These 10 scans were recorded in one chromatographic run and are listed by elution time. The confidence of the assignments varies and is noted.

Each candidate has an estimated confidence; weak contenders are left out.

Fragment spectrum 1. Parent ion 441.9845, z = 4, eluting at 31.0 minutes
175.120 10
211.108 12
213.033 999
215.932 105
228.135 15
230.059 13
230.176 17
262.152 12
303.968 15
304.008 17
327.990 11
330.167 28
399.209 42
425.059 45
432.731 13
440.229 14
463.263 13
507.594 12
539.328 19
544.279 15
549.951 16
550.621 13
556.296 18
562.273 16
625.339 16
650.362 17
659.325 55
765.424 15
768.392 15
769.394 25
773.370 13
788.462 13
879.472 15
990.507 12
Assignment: VQTARPLPENPYHSR
Confidence: fairly high
Peak annotations: 175.120 y1, 211.108 b2-NH3, 228.135 b2, 262.152 y2, 330.167 y5²⁺, 399.209 y3, 562.273 y4, 659.325 y5, 769.394 y13²⁺, 773.370 y6

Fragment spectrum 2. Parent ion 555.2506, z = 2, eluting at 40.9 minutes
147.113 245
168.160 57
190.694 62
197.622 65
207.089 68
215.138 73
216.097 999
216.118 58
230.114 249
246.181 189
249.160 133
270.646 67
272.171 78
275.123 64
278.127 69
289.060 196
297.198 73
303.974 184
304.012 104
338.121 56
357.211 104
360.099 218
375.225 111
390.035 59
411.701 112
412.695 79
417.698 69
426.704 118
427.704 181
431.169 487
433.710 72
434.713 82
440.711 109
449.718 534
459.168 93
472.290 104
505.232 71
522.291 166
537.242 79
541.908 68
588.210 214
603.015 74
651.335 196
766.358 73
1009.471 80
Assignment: HC(+47.98)AVEFEVK
Confidence: fairly high
Peak annotations: 147.113 y1, 246.181 y2, 289.060 b2, 357.211 y3-H2O, 360.099 b3, 375.225 y3, 431.169 a4, 459.168 b4, 505.232 internal VEFE, 522.291 y4, 588.210 b5, 651.335 y5

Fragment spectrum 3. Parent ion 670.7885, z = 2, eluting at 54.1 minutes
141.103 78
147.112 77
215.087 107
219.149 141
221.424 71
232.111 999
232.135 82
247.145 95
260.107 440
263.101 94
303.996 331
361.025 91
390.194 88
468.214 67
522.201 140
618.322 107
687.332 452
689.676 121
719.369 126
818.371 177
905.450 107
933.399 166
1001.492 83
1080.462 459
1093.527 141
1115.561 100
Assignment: C(+57.02)VFDMPAENEK selected as M+1
Confidence: high
Peak annotations: 147.112 y1, 219.149 internal VF-CO, 232.111 a2, 247.145 internal VF, 260.107 b2, 263.101 internal FD, 390.194 y3, 522.201 b4, 687.332 y6, 818.371 y7, 933.399 y8, 1080.462 y9

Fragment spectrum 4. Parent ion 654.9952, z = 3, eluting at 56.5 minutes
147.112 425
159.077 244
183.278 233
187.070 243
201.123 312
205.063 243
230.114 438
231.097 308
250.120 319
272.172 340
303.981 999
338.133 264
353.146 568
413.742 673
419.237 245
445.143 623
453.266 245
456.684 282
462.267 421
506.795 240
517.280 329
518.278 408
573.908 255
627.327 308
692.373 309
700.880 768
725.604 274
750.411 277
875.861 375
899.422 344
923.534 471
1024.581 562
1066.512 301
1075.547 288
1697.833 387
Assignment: EEGM(+15.99)VNYVTPHGVSSIVK selected as M+1
Confidence: fairly high
Peak annotations: 147.112 y1, 159.077 internal EG-CO, 187.070 internal EG, 201.123 internal VT, 205.063 internal GM(+15.99), 231.097 a2, 413.742 y8²⁺, 445.143 b4-H2O, 453.266 y9-H2O²⁺, 462.267 y9²⁺, 692.373 y13-NH3²⁺, 700.880 y13²⁺, 750.411 y14²⁺, 899.422 b17-H2O²⁺, 923.534 y9, 1024.581 y10

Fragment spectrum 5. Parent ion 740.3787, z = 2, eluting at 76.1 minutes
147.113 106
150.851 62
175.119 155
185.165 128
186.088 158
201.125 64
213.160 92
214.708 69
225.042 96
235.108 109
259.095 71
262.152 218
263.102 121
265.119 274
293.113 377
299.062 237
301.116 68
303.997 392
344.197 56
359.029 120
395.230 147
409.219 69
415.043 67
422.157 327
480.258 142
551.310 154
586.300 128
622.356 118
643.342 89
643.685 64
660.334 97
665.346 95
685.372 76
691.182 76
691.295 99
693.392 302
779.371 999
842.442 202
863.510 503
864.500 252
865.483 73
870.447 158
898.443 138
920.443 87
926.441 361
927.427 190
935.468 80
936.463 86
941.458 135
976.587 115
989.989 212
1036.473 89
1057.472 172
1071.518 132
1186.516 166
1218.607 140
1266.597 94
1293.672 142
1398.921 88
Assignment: ANDSDLGLAAGVFTK selected as M+1
Confidence: high
Peak annotations: 147.113 y1, 186.088 b2, 301.116 b3, 395.230 y3, 622.356 y6, 693.392 y7, 863.510 y9, 976.587 y10, 1293.672 y13

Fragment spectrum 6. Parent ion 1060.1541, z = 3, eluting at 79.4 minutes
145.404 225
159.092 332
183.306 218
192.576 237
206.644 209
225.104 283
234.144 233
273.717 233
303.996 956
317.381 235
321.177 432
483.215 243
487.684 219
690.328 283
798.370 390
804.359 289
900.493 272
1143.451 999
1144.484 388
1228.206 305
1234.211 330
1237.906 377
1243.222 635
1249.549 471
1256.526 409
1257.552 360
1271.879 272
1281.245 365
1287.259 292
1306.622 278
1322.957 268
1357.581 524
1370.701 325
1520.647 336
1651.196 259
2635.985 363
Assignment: KDPEGLFLQDNISAEYTIDDDGTM(+15.99)TASSK selected as M+1
Confidence: fairly high
Peak annotations: 234.144 y2, 321.177 y3, 798.370 y8, 900.493 b8, 1143.451 y11, 1256.526 y12, 1357.581 y13, 1370.701 b12, 1520.647 y14

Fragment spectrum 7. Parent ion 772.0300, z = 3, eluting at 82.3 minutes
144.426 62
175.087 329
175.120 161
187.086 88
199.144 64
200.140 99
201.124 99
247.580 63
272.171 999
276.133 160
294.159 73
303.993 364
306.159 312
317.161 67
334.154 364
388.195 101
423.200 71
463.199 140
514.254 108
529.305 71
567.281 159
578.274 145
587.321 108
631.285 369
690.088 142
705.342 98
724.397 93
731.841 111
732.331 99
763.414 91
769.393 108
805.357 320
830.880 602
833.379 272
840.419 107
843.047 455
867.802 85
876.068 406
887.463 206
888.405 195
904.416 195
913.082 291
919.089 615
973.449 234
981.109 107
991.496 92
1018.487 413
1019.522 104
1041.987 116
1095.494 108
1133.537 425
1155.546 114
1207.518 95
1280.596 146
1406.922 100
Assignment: DELRPLYMDFQATTPM(+15.99)DPR selected as M+2
Confidence: high
Peak annotations: 175.120 y1, 272.171 y2, 306.159 b5²⁺, 514.254 b4, 631.285 y5, 724.397 b6, 731.841 b12-NH3²⁺, 732.331 y6, 833.379 y7, 840.419 y8-CH4SO, 887.463 b7, 904.416 y8, 1018.487 b8, 1133.537 b9, 1280.596 b10

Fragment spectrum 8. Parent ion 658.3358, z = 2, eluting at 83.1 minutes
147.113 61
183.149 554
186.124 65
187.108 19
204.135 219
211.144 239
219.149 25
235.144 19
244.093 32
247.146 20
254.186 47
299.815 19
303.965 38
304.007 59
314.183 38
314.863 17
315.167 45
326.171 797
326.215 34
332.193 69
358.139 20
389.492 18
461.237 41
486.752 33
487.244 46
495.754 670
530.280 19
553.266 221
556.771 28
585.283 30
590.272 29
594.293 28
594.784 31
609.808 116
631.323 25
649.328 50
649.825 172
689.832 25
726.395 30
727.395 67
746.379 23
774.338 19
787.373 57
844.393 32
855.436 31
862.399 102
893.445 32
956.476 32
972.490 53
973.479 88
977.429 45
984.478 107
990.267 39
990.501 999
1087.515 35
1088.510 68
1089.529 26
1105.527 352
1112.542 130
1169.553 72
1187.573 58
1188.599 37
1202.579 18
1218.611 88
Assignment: PLDPFREEQGK
Confidence: high
Peak annotations: 147.113 y1, 183.149 a2, 186.124 y2-H2O, 187.108 y2-NH3, 204.135 y2, 211.144 b2, 314.183 y3-H2O, 315.167 y3-NH3, 326.171 b3, 332.193 y3, 461.237 y4, 486.752 y8-H2O²⁺, 487.244 y8-NH3²⁺, 495.754 y8²⁺, 553.266 y9²⁺, 556.771 b9²⁺, 585.283 b10²⁺, 590.272 y5, 609.808 y10²⁺, 649.328 p-H2O²⁺, 649.825 p-NH3²⁺, 726.395 b6, 746.379 y6, 787.373 internal PFREEQ, 855.436 b7, 893.445 y7, 972.490 y8-H2O, 973.479 y8-NH3, 984.478 b8, 990.501 y8, 1087.515 y9-H2O, 1088.510 y9-NH3, 1105.527 y9, 1112.542 b9, 1169.553 b10, 1218.611 y10

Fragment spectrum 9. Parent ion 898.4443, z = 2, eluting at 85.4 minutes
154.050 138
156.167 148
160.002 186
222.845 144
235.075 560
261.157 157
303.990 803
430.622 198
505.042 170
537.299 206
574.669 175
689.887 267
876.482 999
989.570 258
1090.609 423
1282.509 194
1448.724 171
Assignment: SM(+15.99)IDNETLPLEYLGGK
Confidence: fairly high
Peak annotations: 235.075 b2, 261.157 y3, 537.299 y5, 876.482 y8, 989.570 y9, 1090.609 y10, 1448.724 y13

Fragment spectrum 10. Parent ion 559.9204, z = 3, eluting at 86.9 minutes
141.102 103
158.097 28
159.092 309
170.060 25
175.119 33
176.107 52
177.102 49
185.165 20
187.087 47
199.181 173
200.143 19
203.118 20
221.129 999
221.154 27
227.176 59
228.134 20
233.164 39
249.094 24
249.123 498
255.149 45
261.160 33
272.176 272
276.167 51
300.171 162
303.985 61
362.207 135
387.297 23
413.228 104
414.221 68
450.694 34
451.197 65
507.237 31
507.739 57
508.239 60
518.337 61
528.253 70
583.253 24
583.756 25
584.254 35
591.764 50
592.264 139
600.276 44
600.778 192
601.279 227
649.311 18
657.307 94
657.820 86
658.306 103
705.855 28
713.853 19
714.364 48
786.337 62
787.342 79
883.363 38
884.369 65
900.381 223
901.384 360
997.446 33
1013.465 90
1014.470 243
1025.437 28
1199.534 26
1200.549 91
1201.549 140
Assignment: unknown

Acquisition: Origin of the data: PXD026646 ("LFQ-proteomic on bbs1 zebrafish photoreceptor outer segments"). The analysed material came from Danio rerio. Proteins were proteolysed with trypsin. The spectra come from Q Exactive HF, and fragmentation was by HCD.